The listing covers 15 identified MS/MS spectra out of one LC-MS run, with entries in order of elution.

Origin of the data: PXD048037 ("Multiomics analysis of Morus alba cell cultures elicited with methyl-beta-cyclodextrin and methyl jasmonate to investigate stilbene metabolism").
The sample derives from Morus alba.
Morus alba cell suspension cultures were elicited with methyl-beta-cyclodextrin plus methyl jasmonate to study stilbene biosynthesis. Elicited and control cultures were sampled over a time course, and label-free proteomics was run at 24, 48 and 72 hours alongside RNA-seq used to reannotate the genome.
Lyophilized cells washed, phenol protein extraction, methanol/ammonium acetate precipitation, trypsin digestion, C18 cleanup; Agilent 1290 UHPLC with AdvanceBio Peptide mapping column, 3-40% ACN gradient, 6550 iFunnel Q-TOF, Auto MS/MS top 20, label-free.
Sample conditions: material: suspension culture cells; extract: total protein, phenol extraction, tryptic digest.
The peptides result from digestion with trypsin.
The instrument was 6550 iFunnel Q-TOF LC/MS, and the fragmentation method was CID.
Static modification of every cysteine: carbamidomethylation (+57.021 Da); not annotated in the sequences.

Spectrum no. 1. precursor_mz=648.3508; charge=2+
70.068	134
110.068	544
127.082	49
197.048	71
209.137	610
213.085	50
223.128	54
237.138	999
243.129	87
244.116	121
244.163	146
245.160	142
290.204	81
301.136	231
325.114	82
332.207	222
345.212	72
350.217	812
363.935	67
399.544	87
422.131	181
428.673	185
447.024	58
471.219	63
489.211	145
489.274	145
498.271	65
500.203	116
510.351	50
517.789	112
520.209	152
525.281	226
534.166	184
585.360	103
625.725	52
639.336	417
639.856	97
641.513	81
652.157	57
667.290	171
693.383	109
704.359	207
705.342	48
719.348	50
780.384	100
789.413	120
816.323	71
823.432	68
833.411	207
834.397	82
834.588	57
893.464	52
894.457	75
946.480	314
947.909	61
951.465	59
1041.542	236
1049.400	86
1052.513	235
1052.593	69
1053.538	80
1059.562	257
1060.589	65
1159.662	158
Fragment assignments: y2 +PK 244.16, y3 +T 345.21, y5 +SG 489.27, y7 +TN 704.36, y8 +E 833.41, y9 +I 946.48, y10 +I 1059.56, b2 +HV 237.14, b3 +I 350.22, b6 +IET 693.38, b8 +NS 894.46, y10-H2O 1041.54, b3-H2O 332.21, b7-H2O 789.41, a2 209.14, parent-H2O++ 639.34, Imm-P 70.07
What it could be:
1) HVIIETNSGTPK (confidence 99%)
Modifications: none | Chemical formula: C56H94N16O19 | Backbone bonds with an ion: 9 of 11 | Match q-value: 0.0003

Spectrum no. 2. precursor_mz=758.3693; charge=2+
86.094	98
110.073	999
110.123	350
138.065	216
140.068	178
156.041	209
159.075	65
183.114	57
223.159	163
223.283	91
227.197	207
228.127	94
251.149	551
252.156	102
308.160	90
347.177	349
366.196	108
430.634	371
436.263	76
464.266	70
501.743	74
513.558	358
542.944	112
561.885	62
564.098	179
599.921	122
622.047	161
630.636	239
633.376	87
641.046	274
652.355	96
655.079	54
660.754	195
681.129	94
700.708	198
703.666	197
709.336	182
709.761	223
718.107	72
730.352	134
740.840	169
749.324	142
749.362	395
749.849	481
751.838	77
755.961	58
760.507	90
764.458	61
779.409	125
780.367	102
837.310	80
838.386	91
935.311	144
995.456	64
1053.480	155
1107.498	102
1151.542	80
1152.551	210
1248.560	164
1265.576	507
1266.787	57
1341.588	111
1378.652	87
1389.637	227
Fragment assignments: y7 709.34, y8 +A 780.37, y11 +GTG 995.46, y13 +VG 1151.54, y14 +N 1265.58, y15 +L 1378.65, b2 +HL 251.15, b4 +NV 464.27, b13 1107.50, y14-NH3 1248.56, b3-H2O 347.18, a2 223.16, a4 436.26, parent-H2O++ 749.36, parent-NH3++ 749.85, Imm-L/I 86.09, Imm-H 110.07
What it could be:
1) HLNVGGTGAGGGESFR (confidence 99%)
Modifications: none | Chemical formula: C63H98N22O22 | Backbone bonds with an ion: 8 of 15 | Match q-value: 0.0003

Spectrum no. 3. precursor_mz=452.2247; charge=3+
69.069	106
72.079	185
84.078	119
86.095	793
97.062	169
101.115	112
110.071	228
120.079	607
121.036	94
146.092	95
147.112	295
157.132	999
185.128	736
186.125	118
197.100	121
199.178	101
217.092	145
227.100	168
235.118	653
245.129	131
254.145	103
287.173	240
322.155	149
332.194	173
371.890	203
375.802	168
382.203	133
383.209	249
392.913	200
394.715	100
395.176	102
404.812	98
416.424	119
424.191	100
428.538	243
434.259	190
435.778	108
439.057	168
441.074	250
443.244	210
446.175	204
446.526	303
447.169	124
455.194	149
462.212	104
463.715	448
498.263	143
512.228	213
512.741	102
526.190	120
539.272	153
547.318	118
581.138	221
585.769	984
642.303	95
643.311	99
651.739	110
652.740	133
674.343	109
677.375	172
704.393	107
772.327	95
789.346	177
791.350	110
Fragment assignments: y6 789.35, y6++ 395.18, y7++ +H 463.72, y8++ +P 512.23, y9++ +F 585.77, y10++ +L 642.30, y10+++ 428.54, b2 +AL 185.13, b3 +F 332.19, y6-NH3 772.33, y7-NH3++ 455.19, a2 157.13, int PE 227.10, int PH 235.12, Imm-L/I 86.10, Imm-H 110.07, Imm-F 120.08
What it could be:
1) ALFPHPEEMQR (confidence 98%)
Modifications: none | Chemical formula: C60H91N17O17S | Backbone bonds with an ion: 5 of 10 | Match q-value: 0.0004

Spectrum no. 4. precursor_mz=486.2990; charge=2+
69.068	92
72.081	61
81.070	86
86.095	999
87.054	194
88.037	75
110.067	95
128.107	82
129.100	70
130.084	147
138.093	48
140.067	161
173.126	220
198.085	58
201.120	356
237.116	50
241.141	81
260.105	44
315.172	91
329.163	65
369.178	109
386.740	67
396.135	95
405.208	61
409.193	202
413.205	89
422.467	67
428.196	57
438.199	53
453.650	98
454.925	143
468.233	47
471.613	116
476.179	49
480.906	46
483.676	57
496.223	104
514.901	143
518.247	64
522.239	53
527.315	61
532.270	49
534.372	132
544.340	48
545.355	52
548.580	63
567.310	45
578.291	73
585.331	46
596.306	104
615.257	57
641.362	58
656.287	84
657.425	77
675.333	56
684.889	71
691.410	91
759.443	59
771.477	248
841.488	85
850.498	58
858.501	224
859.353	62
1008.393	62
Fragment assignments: y5 544.34, y6 +L 657.43, y7 +N 771.48, y8 +S 858.50, b2 +IS 201.12, b3 +N 315.17, y1-NH3 130.08, y5-NH3 527.32, y8-NH3 841.49, b6-NH3 596.31, a2 173.13, Imm-V 72.08, Imm-L/I 86.10, Imm-N 87.05
What it could be:
1) ISNLNAIVK (confidence 98%)
Modifications: none | Chemical formula: C43H78N12O13 | Backbone bonds with an ion: 4 of 8 | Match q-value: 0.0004

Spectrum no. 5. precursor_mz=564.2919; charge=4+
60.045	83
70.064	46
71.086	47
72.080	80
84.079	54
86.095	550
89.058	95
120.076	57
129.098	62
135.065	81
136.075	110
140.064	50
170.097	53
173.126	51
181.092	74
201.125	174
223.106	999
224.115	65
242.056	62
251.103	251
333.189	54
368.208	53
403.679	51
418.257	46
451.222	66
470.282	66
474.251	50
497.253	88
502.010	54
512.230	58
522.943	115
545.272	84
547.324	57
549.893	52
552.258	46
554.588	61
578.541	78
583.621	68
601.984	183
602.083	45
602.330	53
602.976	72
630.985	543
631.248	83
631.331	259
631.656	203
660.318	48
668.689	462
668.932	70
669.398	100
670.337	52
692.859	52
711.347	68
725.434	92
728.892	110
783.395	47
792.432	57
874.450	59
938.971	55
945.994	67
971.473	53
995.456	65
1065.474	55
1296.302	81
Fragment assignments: y7 725.43, y9++ +IT 470.28, y15++ 792.43, y17+++ +GY 601.98, y18++ +S 945.99, y18+++ 630.99, y19+++ +I 668.69, b2 +SY 251.10, b4 +IS 451.22, y4-NH3++ 201.13, a1 60.05, a2 223.11, Imm-V 72.08, Imm-L/I 86.10, Imm-Y 136.08
What it could be:
1) SYISGYQASKDDITVHAALSK (confidence 90%)
Modifications: none | Chemical formula: C99H156N26O34 | Backbone bonds with an ion: 6 of 20 | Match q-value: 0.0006

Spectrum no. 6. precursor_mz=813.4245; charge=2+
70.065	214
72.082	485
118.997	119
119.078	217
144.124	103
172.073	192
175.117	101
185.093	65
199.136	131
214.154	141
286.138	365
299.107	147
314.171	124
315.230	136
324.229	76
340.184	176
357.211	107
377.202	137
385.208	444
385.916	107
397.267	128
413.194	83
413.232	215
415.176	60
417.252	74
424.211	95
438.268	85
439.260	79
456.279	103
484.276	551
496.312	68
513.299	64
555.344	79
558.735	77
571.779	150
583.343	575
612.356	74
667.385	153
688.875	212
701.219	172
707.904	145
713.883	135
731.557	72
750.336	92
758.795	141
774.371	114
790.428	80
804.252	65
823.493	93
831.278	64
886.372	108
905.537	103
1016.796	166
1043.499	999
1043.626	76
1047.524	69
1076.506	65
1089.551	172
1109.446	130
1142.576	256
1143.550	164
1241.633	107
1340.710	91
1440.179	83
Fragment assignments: y3 +TEK 377.20, y6 +AYY 774.37, y9 +PTA 1043.50, y10 +V 1142.58, y10++ 571.78, y11 +V 1241.63, y12 +V 1340.71, b3 +VAD 286.14, b4 +V 385.21, b5 +V 484.28, b6 +V 583.34, a4 357.21, a5 456.28, int DVV 314.17, Imm-P 70.07, Imm-V 72.08
What it could be:
1) VADVVVPTAAYYTEK (confidence 90%)
Modifications: none | Chemical formula: C75H116N16O24 | Backbone bonds with an ion: 6 of 14 | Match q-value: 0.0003

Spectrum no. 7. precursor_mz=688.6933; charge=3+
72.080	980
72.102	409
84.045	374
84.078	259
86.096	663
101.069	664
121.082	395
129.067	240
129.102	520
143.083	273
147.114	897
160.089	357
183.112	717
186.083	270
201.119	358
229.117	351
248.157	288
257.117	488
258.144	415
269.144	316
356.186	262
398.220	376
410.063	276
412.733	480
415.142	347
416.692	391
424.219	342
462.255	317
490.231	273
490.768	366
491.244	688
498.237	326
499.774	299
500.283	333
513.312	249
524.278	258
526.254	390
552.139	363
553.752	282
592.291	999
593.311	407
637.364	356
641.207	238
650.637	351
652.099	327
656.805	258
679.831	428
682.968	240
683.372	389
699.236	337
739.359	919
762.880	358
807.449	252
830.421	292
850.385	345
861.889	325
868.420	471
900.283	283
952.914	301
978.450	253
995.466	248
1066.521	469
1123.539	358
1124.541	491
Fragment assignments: y1 +K 147.11, y2 +T 248.16, y4 +DQ 491.24, y5 +T 592.29, y6 +F 739.36, y8 +QQ 995.47, y8++ 498.24, y9 +A 1066.52, y10 +G 1123.54, y1-H2O 129.10, y7-NH3 850.39, y8-NH3 978.45, y10-NH3++ 553.75, b4-H2O 424.22, b5-NH3 524.28, b6-NH3 637.36, a1 101.07, int TVG 258.14, Imm-V 72.08, Imm-Q-NH3 84.05, Imm-L/I 86.10, y10 M+1 1124.54
What it could be:
1) QVDVVISTVGAQQFTDQTK (confidence 90%)
Modifications: none | Chemical formula: C89H146N24O32 | Backbone bonds with an ion: 8 of 18 | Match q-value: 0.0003

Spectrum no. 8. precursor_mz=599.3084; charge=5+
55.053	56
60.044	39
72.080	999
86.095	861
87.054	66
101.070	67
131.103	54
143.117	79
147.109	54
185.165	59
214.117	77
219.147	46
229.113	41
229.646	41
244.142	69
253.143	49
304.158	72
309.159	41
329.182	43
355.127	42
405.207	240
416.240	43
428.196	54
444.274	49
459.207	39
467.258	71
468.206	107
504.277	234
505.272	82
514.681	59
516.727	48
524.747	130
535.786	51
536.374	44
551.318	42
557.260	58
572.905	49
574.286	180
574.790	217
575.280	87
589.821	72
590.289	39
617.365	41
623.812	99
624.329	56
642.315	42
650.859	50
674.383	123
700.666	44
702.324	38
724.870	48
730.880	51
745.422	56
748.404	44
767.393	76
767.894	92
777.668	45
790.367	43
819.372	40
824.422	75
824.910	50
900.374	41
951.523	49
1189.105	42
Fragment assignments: y2 +ER 304.16, y3 +T 405.21, y4 +V 504.28, y5 +I 617.37, y6 +G 674.38, y7 +A 745.42, y14++ 767.39, y15++ +N 824.42, b9++ 468.21, b10++ +L 524.75, b11++ +V 574.29, b12++ +V 623.81, y6-NH3++ 329.18, b9-H2O++ 459.21, a1 60.04, int NV 214.12, Imm-V 72.08, Imm-L/I 86.10, b11++ M+1 574.79, y14++ M+1 767.89
What it could be:
1) SMTHHNVGALVVVNSEEDKSIAGIVTER (confidence 90%)
Modifications: none | Chemical formula: C126H210N38O44S | Backbone bonds with an ion: 12 of 27 | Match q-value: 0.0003

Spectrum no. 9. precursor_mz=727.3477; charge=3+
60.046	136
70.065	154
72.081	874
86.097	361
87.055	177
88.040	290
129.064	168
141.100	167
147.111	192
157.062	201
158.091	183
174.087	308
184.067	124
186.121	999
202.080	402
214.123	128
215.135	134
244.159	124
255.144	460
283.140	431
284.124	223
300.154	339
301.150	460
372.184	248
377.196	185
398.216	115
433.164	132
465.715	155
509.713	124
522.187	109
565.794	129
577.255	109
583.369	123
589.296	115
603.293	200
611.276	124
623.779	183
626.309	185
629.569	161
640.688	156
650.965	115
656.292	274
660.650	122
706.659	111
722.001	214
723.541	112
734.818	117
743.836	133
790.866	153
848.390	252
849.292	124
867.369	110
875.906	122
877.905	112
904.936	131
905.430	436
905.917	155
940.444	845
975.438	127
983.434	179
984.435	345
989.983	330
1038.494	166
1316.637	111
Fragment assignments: y1 +K 147.11, y3 +TE 377.20, y14++ 790.87, y15++ +D 848.39, y16++ +L 904.94, y17++ +A 940.44, y18++ +V 989.98, b2 +NS 202.08, b3 +V 301.15, b4 +A 372.18, b3-H2O 283.14, b3-NH3 284.12, a1 87.06, a2 174.09, int ALD 300.15, Imm-V 72.08, Imm-L/I 86.10, Imm-D 88.04
What it could be:
1) NSVALDIVNFGEEDDGKTEK (confidence 90%)
Modifications: none | Chemical formula: C92H146N24O37 | Backbone bonds with an ion: 7 of 19 | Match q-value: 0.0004

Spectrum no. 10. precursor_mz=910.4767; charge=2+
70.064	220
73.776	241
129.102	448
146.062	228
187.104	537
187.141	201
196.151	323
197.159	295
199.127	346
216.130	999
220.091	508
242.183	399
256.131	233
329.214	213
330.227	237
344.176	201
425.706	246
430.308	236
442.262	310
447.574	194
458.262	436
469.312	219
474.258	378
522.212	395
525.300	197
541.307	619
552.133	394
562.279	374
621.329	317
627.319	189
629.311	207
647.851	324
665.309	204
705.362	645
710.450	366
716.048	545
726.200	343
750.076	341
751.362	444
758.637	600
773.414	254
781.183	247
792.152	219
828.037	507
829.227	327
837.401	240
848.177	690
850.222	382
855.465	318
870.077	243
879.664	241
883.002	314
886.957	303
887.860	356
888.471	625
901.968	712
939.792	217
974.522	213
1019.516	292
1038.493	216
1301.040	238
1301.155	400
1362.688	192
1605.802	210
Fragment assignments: y4 430.31, y6 +CD 705.36, y9 +SNI 1019.52, y12 +TEL 1362.69, b2 +SK 216.13, b3 +I 329.21, b4 +E 458.26, b8 888.47, y1-H2O 129.10, b5-H2O 541.31, b11-H2O++ 629.31, parent-NH3++ 901.97
What it could be:
1) SKIETELSNICDGILK (confidence 90%)
Modifications: only the fixed ones | Chemical formula: C77H134N20O28S | Backbone bonds with an ion: 7 of 15 | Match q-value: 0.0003

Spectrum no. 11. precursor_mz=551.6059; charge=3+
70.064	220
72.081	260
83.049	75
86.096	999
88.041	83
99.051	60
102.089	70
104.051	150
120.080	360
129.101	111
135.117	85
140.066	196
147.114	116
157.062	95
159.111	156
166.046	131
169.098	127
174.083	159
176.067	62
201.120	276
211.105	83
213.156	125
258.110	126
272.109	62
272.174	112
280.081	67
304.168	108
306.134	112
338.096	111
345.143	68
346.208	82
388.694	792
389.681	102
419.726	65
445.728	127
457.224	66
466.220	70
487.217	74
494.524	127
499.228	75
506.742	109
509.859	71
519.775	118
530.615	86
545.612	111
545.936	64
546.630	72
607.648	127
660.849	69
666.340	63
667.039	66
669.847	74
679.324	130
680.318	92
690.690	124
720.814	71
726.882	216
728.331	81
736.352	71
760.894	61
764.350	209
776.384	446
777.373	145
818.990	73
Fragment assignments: y1 +K 147.11, y3 +AQ 346.21, y6 +AMM 679.32, y7 +P 776.38, y7++ 388.69, y12++ 666.34, b7 764.35, y1-H2O 129.10, a7 736.35, parent-H2O+++ 545.61, parent-NH3+++ 545.94, int PA 169.10, Imm-P 70.06, Imm-V 72.08, Imm-L/I 86.10, Imm-D 88.04, Imm-M 104.05, Imm-F 120.08
What it could be:
1) FSSVEVDLPAMMAQK (confidence 90%)
Modifications: none | Chemical formula: C72H117N17O23S2 | Backbone bonds with an ion: 6 of 14 | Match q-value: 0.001

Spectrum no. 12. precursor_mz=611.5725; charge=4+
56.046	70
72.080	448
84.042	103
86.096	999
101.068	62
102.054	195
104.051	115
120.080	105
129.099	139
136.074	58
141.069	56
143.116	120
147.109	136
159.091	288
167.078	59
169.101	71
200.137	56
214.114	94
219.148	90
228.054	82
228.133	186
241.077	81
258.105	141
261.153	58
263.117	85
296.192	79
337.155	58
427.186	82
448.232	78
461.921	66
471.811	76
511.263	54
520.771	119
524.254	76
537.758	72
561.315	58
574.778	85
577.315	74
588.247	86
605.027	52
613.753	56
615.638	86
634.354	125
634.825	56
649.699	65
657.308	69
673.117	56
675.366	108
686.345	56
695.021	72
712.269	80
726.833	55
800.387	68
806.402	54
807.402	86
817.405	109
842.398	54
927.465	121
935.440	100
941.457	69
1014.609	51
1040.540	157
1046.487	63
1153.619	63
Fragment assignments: y1 +K 147.11, y4 +ETA 448.23, y5 +L 561.32, y6 +N 675.37, y7 +M 806.40, y8 +E 935.44, b8 927.47, b9 +L 1040.54, b9++ 520.77, b10 +L 1153.62, b10++ 577.32, y2-H2O 200.14, y9-NH3 1046.49, a2 219.15, Imm-V 72.08, Imm-L/I 86.10, Imm-E 102.05, Imm-M 104.05, Imm-F 120.08
What it could be:
1) VFLHSDDLLLNLQEMNLETAK (confidence 90%)
Modifications: none | Chemical formula: C108H175N27O35S | Backbone bonds with an ion: 9 of 20 | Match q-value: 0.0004

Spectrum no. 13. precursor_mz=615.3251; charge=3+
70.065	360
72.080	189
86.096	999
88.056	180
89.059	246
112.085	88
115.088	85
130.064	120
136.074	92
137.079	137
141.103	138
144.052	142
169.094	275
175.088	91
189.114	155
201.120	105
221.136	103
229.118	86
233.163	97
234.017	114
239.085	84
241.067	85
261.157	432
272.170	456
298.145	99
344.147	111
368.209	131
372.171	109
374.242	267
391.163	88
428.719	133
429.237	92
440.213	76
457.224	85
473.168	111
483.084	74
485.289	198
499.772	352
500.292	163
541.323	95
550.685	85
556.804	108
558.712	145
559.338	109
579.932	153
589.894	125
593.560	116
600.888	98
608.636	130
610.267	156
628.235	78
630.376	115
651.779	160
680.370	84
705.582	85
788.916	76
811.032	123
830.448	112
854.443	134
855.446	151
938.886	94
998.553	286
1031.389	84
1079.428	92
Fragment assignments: y5 559.34, y6 +A 630.38, y8 +EA 830.45, y10 +PA 998.55, y10++ 499.77, b2 +VE 229.12, b4 +VE 457.22, y4-NH3 429.24, y5-H2O 541.32, a2 201.12, Imm-P 70.07, Imm-V 72.08, Imm-L/I 86.10
What it could be:
1) VEVEEFLPAEAAIDAIK (confidence 90%)
Modifications: none | Chemical formula: C84H134N18O28 | Backbone bonds with an ion: 6 of 16 | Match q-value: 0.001

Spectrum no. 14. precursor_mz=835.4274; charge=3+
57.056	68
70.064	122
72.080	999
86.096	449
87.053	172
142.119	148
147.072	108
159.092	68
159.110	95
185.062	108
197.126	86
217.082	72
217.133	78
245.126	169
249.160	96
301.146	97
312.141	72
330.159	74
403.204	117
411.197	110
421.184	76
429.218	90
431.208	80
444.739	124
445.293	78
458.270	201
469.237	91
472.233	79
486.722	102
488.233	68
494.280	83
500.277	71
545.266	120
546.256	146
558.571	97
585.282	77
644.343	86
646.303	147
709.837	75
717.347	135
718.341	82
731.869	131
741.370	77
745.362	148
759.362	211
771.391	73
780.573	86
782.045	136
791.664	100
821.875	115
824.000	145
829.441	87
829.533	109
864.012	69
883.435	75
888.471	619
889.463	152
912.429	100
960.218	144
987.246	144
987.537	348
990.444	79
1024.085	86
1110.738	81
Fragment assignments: y4 458.27, y5 +W 644.34, y7 +PF 888.47, y7++ 444.74, y8 +V 987.54, b5 488.23, b7 +SA 646.30, b8 +A 717.35, b10 +SW 990.44, b2-H2O 197.13, int TD 217.08, int PF-CO 217.13, int PF 245.13, int PFW 431.21, Imm-P 70.06, Imm-V 72.08, Imm-L/I 86.10, Imm-W 159.09
What it could be:
1) LTDASSAASWVQSNVVPFWPSVR (confidence 90%)
Modifications: none | Chemical formula: C114H170N30O34 | Backbone bonds with an ion: 8 of 22 | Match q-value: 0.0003

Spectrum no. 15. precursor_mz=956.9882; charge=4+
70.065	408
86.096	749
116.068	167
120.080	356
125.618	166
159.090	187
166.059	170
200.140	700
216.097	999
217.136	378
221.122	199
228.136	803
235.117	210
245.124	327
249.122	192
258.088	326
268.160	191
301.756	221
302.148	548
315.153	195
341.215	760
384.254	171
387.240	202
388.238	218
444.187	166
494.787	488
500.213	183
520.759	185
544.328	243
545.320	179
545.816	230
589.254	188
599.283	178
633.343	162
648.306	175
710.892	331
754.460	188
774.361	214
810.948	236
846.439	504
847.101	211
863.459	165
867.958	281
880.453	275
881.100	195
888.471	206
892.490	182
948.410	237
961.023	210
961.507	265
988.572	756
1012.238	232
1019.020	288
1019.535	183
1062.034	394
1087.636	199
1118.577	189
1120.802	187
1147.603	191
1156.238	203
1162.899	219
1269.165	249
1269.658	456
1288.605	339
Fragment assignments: y8 754.46, y10 +PH 988.57, y10++ 494.79, y11 +V 1087.64, y11++ 544.33, y13++ +FW 710.89, y15++ +SL 810.95, y17++ +WN 961.02, y19++ +SD 1062.03, y20++ +I 1118.58, y23++ +PFG 1269.17, y23+++ 846.44, b2 +NI 228.14, b3 +L 341.22, b11 1288.61, y3-NH3 384.25, a2 200.14, int PH 235.12, int FT 249.12, int PC 258.09, int PFG 302.15, int PCLE 500.21, Imm-P 70.07, Imm-L/I 86.10, Imm-F 120.08, Imm-W 159.09, y23++ M+1 1269.66
What it could be:
1) NILPCLEEAFTPFGISDWNSLFWVPHPGGAAILR (confidence 90%)
Modifications: only the fixed ones | Chemical formula: C180H262N44O47S | Backbone bonds with an ion: 11 of 33 | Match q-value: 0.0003